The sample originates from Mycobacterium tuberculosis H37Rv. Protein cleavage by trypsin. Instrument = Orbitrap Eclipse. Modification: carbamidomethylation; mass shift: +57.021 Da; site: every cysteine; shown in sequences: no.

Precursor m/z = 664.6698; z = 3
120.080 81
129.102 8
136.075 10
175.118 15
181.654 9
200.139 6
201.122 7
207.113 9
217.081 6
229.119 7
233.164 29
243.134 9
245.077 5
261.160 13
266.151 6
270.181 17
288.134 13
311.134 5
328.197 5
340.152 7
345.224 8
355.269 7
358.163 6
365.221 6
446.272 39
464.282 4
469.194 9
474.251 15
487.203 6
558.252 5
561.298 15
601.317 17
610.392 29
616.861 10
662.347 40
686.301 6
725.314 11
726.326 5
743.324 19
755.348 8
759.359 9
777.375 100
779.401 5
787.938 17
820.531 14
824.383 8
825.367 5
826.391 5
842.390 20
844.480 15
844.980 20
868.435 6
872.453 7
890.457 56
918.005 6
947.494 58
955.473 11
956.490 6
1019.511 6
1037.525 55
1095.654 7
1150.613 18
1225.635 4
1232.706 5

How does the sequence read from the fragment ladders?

The precursor sits at m/z 664.6698 with charge 3+, so the neutral mass is 1990.988 Da.

The y-ion series, read from the C-terminus, with a start of 19.018 (water plus a proton):
y1 175.118: +156.100 = R
y3 345.224: +170.106 = a gap that could be A + V, or G + L/I
y4 446.272: +101.048 = T
y5 561.298: +115.026 = D
y6 662.347: +101.049 = T
y7 777.375: +115.028 = D
y8 890.457: +113.082 = L/I
y9 1037.525: +147.068 = F
y10 1150.613: +113.088 = L/I
Subtract the last y ion from the whole peptide (MH+): 841.38 = an unread stretch

In the b series, reading runs from the N-terminus and begins at a proton (1.007):
b2 245.077: +244.070 = a gap that could be D + E, or M(+15.99) + P
b3 358.163: +113.086 = L/I
b4 487.203: +129.040 = E
b6 686.301: +199.098 = a gap that could be A + Q
b7 743.324: +57.023 = G
b8 842.390: +99.066 = V
b9 955.473: +113.083 = L/I

These steps get as far as [244.070]LE[199.098]GVLFLDTDT[170.106]R, leaving the gaps open. L = Leu or Ile.

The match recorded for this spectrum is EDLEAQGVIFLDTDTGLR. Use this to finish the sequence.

244.070: ED, 244.070 by calculation
199.098: AQ, 199.096 by calculation
170.106: GL, 170.106 by calculation
The whole peptide comes to 1990.985 Da, against 1990.988 measured.

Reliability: 0.99
Peaks accounted for:
120.08	Imm-F
175.12	y1+
201.12	int. DL-CO
217.08	a2+
229.12	int. DL
233.16	int. IF-CO
243.13	int. LE
245.08	b2+
261.16	int. IF
270.18	int. GVI
328.20	y3-NH3+
340.15	b3-H2O+
345.22	y3+
358.16	b3+
446.27	y4+
469.19	b4-H2O+
487.20	b4+
561.30	y5+
662.35	y6+
686.30	b6+
725.31	b7-H2O+
743.32	b7+
759.36	y7-H2O+
777.38	y7+
824.38	b8-H2O+
825.37	b8-NH3+
842.39	b8+
872.45	y8-H2O+
890.46	y8+
955.47	b9+
1019.51	y9-H2O+
1037.53	y9+
1150.61	y10+